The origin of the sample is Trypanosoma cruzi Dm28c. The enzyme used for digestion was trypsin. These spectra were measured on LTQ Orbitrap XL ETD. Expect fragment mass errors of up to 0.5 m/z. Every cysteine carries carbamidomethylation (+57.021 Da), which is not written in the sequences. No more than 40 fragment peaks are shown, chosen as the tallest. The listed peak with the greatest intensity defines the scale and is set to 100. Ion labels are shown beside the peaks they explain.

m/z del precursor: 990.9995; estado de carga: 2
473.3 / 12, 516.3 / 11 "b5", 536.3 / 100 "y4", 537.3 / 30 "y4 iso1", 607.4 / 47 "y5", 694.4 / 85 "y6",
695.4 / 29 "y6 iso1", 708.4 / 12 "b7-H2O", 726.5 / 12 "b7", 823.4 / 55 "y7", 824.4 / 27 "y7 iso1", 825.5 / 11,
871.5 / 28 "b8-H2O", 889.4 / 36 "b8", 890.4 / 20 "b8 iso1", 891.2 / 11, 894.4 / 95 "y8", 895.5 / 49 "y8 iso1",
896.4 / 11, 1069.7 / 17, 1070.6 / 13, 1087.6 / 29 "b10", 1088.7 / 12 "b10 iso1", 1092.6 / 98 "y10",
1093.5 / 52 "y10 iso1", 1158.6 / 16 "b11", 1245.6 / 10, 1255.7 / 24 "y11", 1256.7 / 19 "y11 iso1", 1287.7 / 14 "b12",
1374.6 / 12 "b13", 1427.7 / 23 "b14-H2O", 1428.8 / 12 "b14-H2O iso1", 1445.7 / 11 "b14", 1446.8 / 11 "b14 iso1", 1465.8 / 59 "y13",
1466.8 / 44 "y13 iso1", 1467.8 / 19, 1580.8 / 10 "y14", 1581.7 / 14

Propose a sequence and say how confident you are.
SIAEDPLYVVAESAPYTR
Probability: 0.99

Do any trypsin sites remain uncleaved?
Missed sites: 0.